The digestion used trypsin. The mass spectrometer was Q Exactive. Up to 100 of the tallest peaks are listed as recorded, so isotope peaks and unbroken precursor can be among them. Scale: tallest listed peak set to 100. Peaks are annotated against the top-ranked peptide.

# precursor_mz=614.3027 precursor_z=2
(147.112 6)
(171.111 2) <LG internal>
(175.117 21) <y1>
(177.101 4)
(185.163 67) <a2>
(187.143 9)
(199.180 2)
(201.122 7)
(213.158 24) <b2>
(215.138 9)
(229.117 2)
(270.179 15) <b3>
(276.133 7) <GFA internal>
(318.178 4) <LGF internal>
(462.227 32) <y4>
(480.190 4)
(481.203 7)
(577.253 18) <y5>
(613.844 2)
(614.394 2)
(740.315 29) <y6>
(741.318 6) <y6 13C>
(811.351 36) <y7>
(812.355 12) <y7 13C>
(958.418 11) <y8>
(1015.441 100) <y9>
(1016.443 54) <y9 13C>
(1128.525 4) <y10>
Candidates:
  VLGFAYDTGER (prob. 0.99)
Modified residues: none | Calculated mass: 1226.5932 Da | Precursor mass error: -1.9 ppm | Bonds covered: 8 of 10 | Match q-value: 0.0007 | Precursor neutral mass: 1226.591 Da | Stretches of unproven order: T8-E10